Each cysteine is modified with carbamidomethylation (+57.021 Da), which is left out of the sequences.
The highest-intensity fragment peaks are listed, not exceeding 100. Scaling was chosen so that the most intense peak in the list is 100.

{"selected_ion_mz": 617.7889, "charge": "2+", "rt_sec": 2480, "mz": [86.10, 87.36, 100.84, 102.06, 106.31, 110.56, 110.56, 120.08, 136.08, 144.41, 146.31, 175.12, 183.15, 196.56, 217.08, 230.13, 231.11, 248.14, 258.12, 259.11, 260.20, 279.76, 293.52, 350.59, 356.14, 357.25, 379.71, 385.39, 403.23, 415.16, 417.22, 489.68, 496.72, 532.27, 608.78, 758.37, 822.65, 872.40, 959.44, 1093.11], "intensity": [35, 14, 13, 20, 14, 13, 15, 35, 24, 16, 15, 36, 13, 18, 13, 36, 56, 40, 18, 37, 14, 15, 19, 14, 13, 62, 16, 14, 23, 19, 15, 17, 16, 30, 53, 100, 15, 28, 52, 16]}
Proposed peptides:
1. QFSNPEEIDR	secure, 99%
Calculated monoisotopic mass: 1233.5626 Da | Matched intensity: 50% | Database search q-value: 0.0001 | Protein match: Pdgfa associated protein 1a (pdap1a, A0A671ULR3) | Location: 15-24 | Neutral mass: 1233.563 Da | Stretches of unproven order: Q1-F2, P5-E6, I8-D9
Marked peaks: {"imm. L/I": 86.10, "imm. E": 102.06, "imm. F": 120.08, "y1": 175.12, "a2": 248.14, "b2-H2O": 258.12, "b2-NH3": 259.11, "int. PEE": 356.14, "y3": 403.23, "y4": 532.27, "parent-H2O(2+)": 608.78, "y6": 758.37, "y7": 872.40, "y8": 959.44}

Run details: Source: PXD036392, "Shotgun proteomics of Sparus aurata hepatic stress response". organism=Sparus aurata. The sample: material: liver; trial: overcrowding; time: 54 days. The enzyme used for digestion was trypsin. Acquisition instrument: Q Exactive.